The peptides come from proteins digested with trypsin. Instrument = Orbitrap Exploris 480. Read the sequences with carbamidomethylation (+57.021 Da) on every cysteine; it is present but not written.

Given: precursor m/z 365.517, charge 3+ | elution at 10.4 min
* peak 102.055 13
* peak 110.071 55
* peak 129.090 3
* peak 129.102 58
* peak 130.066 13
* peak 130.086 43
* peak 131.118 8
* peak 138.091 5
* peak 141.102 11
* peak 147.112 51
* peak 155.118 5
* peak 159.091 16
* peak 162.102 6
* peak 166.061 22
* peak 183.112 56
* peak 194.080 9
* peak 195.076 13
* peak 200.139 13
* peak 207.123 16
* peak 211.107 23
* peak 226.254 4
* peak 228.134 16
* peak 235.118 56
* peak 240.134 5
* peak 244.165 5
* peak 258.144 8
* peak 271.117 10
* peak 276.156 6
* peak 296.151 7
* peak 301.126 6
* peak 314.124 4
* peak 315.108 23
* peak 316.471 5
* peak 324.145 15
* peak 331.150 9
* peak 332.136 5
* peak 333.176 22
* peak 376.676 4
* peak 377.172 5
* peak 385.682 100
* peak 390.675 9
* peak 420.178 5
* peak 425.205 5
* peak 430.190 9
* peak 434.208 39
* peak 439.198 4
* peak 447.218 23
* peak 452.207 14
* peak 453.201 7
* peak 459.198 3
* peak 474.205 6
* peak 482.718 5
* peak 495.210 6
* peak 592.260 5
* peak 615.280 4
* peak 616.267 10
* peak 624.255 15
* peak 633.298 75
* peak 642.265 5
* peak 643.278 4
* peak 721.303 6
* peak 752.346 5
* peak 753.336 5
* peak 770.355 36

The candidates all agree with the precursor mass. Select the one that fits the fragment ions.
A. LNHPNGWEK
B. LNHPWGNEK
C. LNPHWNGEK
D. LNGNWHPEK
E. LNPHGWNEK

Answer: C

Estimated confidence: 0.99
Fragment annotation:
imm. E: 102.055
imm. H: 110.071
y1-H2O: 129.102
y2-NH3++: 130.066
y1-NH3: 130.086
y1: 147.112
imm. W: 159.091
a2: 200.139
int PH-CO: 207.123
b2-NH3: 211.107
b2: 228.134
int PH: 235.118
y2-H2O: 258.144
y2: 276.156
int HW-CO: 296.151
int WN: 301.126
int HW: 324.145
y3: 333.176
y6-H2O++: 376.676
y6-NH3++: 377.172
y6++: 385.682
y7-H2O++: 425.205
y4-NH3: 430.190
y7++: 434.208
y4: 447.218
y8-NH3++: 482.718
int HWNG: 495.210
int PHWNG: 592.260
y5-NH3: 616.267
y5: 633.298
int PHWNGE: 721.303
y6-H2O: 752.346
y6-NH3: 753.336
y6: 770.355